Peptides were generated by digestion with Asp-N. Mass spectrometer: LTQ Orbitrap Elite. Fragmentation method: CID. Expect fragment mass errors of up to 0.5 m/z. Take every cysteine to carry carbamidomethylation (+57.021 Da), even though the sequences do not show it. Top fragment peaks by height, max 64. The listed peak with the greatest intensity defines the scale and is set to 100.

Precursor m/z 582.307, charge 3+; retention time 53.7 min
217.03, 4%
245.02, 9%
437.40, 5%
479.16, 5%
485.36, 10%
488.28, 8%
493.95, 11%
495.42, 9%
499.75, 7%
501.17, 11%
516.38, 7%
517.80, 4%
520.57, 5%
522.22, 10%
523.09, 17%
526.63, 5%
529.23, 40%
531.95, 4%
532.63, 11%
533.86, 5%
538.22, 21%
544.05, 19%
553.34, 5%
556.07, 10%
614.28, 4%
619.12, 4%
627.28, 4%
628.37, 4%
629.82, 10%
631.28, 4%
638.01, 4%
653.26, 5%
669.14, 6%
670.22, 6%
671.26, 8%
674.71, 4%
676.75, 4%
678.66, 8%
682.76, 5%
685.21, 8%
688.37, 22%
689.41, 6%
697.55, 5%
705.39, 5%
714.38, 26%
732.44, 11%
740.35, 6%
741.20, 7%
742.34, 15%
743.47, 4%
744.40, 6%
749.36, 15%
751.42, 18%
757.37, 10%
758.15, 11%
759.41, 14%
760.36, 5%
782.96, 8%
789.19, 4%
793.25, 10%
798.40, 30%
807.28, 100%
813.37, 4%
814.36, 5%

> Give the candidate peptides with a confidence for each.
DENEKKELAGKLASVN
Probability correct: 0.99

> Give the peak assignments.
217.03 [a2], 245.02 [b2], 488.28 [b4], 493.95 [b8(2+)], 501.17 [y10(2+) or y14(3+)], 529.23 [b9(2+)], 544.05 [y15(3+)], 629.82 [y12(2+)], 631.28 [y6], 678.66 [b12(2+)], 688.37 [y7], 689.41 [y7+i], 714.38 [b13(2+)], 744.40 [b6], 751.42 [y14(2+)], 757.37 [b14(2+)], 759.41 [y8], 760.36 [y8+i], 798.40 [b15-H2O(2+) or b15-NH3(2+)], 807.28 [b15(2+)]